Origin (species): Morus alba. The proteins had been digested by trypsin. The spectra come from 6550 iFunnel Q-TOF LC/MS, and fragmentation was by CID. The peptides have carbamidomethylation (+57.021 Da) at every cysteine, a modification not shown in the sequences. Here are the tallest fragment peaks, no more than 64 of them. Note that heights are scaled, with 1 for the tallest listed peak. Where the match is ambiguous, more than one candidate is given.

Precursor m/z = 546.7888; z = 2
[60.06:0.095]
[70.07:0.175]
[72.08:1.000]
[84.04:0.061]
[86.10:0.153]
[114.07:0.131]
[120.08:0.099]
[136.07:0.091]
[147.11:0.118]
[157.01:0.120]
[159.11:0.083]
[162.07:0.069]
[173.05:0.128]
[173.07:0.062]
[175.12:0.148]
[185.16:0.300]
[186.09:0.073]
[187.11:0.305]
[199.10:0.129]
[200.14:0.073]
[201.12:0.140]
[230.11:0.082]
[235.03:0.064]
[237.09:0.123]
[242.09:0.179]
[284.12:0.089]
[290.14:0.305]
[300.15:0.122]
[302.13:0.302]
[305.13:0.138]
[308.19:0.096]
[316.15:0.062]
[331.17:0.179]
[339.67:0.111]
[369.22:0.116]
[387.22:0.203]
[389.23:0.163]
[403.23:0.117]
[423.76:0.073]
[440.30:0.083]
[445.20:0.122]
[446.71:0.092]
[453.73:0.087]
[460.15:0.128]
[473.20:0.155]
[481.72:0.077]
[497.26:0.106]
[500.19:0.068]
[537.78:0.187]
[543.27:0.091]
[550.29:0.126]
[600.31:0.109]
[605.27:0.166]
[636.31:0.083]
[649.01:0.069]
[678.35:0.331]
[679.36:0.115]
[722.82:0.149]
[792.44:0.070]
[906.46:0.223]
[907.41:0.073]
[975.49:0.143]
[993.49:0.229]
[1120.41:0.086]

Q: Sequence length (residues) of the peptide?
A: The peptide has 9 residues.

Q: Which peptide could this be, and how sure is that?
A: VSDIQFLDR
Estimated probability: 99%

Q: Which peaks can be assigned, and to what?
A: [(175.12, "y_1"), (290.14, "y_2"), (403.23, "y_3"), (550.29, "y_4"), (678.35, "y_5"), (906.46, "y_7"), (453.73, "y_7++"), (993.49, "y_8"), (497.26, "y_8++"), (187.11, "b_2"), (302.13, "b_3"), (543.27, "b_5"), (331.17, "y_5-NH3++"), (387.22, "y_6-H2O++"), (975.49, "y_8-H2O"), (284.12, "b_3-H2O"), (159.11, "a_2"), (537.78, "precursor-H2O++"), (72.08, "imm. V"), (84.04, "imm. Q-NH3"), (86.10, "imm. L/I"), (120.08, "imm. F")]

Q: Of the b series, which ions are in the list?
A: b2, b3 and b5.